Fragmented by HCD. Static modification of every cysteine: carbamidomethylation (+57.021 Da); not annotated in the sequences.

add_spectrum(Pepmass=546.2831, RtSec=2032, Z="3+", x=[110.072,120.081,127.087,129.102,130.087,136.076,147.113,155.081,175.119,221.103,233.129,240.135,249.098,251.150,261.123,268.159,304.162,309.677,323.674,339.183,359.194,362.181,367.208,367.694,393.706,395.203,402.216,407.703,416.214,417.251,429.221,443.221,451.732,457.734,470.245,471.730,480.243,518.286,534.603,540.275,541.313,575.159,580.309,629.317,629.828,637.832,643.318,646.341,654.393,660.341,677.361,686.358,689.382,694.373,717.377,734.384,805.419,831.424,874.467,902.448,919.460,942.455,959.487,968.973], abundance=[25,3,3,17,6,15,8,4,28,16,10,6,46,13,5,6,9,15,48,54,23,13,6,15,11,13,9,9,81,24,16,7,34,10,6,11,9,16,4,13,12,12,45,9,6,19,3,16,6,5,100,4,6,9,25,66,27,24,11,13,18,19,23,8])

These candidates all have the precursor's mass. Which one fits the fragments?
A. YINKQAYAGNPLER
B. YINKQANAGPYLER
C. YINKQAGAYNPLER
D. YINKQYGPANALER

B, that is, YINKQANAGPYLER. How many b and y ions match? 4 for A, 9 for B, 4 for C and 3 for D.

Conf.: probable, 90%
Ions assigned: y5 677.361 | y6 734.384 | y5(2+) 339.183 | y4 580.309 | y1 175.119 | y7 805.419 | y8 919.460 | y6(2+) 367.694 | Imm-Y 136.076 | y2 304.162 | y5-NH3 660.341